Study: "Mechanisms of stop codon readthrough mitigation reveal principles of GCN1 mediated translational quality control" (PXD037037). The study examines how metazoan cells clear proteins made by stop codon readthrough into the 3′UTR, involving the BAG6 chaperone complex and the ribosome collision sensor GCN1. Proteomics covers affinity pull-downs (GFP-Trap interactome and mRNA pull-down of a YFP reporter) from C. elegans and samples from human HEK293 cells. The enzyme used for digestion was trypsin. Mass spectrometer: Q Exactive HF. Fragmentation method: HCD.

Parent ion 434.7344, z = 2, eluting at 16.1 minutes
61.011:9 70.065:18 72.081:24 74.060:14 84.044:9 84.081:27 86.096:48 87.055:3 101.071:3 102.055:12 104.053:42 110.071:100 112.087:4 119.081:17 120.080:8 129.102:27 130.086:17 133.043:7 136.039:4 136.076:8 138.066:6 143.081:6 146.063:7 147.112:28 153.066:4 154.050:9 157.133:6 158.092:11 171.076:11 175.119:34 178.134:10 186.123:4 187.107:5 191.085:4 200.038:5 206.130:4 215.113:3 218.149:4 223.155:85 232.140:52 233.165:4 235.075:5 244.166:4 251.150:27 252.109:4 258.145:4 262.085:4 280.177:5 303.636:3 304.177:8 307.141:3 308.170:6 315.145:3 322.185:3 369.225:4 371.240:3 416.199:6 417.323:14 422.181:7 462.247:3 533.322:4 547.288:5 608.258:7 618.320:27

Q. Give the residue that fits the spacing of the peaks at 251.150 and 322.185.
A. The gap is 71.035, which matches alanine (A), residue mass 71.037.

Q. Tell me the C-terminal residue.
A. R, that is, arginine.

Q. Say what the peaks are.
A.
ion	m/z
y1	175.119
y2	232.140
y5	547.288
y6	618.320
b2	251.150
b3	322.185
y1-NH3	158.092
y2-NH3	215.113
b3-H2O	304.177
a2	223.155
imm. L/I	86.096
imm. H	110.071
imm. R-NH3	112.087

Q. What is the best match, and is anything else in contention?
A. HIASIDGR 85%

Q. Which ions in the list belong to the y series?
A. y1, y2, y5 and y6.